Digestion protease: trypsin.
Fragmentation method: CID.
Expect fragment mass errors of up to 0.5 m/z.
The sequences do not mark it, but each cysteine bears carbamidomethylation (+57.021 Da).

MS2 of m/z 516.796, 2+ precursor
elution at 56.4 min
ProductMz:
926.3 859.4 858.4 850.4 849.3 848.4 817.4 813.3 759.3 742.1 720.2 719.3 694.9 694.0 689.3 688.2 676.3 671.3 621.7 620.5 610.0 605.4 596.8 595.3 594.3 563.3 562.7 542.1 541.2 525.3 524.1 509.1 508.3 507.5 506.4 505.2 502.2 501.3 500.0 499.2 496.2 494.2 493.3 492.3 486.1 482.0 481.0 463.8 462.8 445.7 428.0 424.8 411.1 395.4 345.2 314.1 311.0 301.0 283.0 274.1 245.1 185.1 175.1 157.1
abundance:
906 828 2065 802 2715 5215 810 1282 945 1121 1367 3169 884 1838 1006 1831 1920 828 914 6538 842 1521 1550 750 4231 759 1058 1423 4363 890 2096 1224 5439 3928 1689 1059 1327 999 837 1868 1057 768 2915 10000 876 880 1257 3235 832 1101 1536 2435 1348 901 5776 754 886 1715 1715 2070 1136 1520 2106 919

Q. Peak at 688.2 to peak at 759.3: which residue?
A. For a gap of 71.1, the match is alanine (A), with residue mass 71.0.

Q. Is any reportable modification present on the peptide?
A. Negative.

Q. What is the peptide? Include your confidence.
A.
1. ALENLFAVR, probability 0.99

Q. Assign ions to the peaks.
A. a2 at 157.1; y1 at 175.1; b2 at 185.1; y2 at 274.1; b3 at 314.1; y3 at 345.2; b4-17 at 411.1; y7^2 at 424.8; y4 at 492.3; y4 M+1 at 493.3; precursor-18^2 at 507.5; b5 at 541.2; b5 M+1 at 542.1; y5 at 605.4; b6-17 at 671.3; b6 at 688.2; b6 M+1 at 689.3; y6 at 719.3; y6 M+1 at 720.2; b7 at 759.3; y7 at 848.4; y7 M+1 at 849.3; b8 at 858.4; b8 M+1 at 859.4

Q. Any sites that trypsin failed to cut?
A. None present.